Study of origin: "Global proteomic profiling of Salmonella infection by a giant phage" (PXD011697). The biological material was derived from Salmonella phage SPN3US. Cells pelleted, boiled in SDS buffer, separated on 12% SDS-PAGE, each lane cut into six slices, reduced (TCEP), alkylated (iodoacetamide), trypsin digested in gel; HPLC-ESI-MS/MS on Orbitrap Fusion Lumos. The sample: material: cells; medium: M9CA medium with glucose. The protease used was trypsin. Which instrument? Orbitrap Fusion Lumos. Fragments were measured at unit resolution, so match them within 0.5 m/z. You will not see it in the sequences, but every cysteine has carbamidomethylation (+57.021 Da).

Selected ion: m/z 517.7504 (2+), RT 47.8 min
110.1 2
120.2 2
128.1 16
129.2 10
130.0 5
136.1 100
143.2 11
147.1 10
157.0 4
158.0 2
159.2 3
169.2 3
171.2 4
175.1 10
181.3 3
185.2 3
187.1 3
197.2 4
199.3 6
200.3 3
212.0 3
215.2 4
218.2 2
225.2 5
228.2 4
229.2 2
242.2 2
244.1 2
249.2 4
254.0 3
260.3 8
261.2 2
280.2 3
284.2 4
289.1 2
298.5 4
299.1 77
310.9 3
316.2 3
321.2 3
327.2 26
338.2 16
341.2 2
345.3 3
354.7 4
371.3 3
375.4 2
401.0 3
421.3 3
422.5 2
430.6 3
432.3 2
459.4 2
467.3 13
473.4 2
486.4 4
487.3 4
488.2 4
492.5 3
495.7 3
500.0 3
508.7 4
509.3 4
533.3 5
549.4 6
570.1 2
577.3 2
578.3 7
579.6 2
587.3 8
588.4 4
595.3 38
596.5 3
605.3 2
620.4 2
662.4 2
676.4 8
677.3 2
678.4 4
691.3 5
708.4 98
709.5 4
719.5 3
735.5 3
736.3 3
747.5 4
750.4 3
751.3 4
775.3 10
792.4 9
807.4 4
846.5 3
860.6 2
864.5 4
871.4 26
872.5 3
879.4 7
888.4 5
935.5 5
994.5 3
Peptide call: YYLQEYR
Reliability: near certain, 99%
Mods: none
Chemical formula: C49H67N11O14
Error: -0.6 ppm
Share of listed intensity explained: 42%
Bond coverage: 6 of 6
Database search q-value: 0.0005
Protein match: Uncharacterized protein (SPN3US_0030, G5DEC3)
Protein positions: 450-456
Taxon: Salmonella phage
Neutral mass: 1033.486 Da
Peak annotations: 175.1 = y1; 299.1 = a2; 327.2 = b2; 338.2 = y2; 467.3 = y3; 577.3 = y4-H2O; 578.3 = y4-NH3; 595.3 = y4; 691.3 = y5-NH3; 708.4 = y5; 709.5 = y5 iso1; 871.4 = y6; 872.5 = y6 iso1